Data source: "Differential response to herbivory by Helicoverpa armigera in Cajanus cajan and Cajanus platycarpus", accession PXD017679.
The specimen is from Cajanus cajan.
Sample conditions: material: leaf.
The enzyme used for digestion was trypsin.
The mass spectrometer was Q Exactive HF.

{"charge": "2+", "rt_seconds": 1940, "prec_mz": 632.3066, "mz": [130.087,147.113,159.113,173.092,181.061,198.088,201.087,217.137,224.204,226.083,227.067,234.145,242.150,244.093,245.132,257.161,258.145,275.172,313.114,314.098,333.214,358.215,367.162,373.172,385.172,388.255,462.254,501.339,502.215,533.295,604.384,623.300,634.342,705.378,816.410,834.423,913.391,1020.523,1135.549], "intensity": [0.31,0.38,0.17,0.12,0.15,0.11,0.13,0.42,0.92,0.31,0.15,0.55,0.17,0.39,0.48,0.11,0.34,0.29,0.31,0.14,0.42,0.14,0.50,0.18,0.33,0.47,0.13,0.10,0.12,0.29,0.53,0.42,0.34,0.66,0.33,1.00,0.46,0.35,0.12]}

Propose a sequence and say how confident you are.
QDSVEATAEVSK (confidence 99%)

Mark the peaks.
{"130.09": "y1-17", "147.11": "y1", "173.09": "int AT", "201.09": "int EA", "226.08": "b2-18", "227.07": "b2-17", "234.15": "y2", "244.09": "b2", "313.11": "b3-18", "314.10": "b3-17", "333.21": "y3", "373.17": "int EATA", "462.25": "y4", "533.30": "y5", "623.30": "precursor-18^2", "634.34": "y6", "705.38": "y7", "816.41": "y8-18", "834.42": "y8", "913.39": "b9-18", "1020.52": "y10", "1135.55": "y11"}